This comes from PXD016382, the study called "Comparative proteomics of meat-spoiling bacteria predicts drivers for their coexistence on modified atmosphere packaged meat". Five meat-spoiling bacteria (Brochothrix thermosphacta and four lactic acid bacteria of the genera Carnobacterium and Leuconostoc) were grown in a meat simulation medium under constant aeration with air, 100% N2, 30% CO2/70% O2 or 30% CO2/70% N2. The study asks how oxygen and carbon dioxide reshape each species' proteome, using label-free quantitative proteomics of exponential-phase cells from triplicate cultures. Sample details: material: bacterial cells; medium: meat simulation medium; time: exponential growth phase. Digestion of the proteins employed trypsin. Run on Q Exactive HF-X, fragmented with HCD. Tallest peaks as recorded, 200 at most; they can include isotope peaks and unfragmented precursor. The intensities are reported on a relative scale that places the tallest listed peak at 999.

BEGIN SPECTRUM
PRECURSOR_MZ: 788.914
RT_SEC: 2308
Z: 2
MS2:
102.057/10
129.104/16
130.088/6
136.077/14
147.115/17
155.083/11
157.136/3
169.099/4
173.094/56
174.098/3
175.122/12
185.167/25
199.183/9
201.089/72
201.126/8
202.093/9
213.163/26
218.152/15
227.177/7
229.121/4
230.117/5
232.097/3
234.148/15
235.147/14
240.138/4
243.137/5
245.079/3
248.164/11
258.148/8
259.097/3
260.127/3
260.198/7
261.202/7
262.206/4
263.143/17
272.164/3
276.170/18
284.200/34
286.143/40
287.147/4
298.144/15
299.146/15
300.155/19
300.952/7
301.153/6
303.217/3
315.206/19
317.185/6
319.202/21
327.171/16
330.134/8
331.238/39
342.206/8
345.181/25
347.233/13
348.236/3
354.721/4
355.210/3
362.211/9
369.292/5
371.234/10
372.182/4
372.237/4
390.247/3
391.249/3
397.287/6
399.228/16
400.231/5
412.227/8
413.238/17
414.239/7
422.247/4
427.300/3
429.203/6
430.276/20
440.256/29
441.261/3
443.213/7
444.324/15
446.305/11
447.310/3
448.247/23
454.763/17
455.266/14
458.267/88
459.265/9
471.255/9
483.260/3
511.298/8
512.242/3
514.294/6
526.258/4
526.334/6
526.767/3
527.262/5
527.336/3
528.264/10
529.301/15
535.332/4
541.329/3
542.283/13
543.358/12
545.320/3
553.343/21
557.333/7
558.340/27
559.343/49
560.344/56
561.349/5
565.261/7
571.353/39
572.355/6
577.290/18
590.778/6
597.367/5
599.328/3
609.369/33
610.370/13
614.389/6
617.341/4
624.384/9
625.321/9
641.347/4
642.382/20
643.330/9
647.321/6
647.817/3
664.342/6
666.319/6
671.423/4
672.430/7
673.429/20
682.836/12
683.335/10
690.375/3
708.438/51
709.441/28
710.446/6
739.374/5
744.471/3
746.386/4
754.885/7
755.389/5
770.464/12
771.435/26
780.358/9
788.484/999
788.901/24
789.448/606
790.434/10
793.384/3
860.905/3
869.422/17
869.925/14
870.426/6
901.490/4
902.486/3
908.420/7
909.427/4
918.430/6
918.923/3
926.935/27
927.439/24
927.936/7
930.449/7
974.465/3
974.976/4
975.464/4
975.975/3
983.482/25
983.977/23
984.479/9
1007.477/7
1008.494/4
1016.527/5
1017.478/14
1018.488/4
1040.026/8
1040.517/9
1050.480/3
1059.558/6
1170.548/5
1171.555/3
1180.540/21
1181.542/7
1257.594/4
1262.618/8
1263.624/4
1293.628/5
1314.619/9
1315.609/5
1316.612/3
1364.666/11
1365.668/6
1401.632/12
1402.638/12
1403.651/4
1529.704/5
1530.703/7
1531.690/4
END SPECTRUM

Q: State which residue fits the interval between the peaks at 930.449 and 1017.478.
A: The observed gap, 87.029, agrees with the residue mass of serine (S), 87.032.

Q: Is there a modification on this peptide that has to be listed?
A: No, none to report.

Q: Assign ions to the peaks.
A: 147.115 y1 +K, 218.152 y2 +A, 315.206 y3 +P, 664.342 y6 +GYE, 793.384 y7 +E, 930.449 y8 +H, 1017.478 y9 +S, 1180.540 y10 +Y, 590.778 y10²⁺, 1293.628 y11 +I, 647.321 y11²⁺, 1364.666 y12 +A, 682.836 y12²⁺, 739.374 y13²⁺ +I, 213.163 b2 +VI, 284.200 b3 +A, 397.287 b4 +I, 1262.618 b11, 129.104 y1-H2O, 130.088 y1-NH3, 201.126 y2-NH3, 448.247 b8-H2O²⁺, 185.167 a2, 369.292 a4, 102.057 imm(E), 136.077 imm(Y), 647.817 y11²⁺ M+1, 683.335 y12²⁺ M+1, 1018.488 y9 M+1, 1181.542 y10 M+1, 1263.624 b11 M+1, 1365.668 y12 M+1

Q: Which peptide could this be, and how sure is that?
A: VIAIYSHEGYEPAK - 0.99

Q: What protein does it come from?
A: PhnD/SsuA/transferrin family substrate-binding protein (KII88_00575, A0AB35FXA4, Leuconostoc gelidum), residues 316 to 329 (other genes whose proteins hold it: 1).

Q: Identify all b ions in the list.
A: b2, b3, b4 and b11.

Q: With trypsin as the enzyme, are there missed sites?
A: Zero.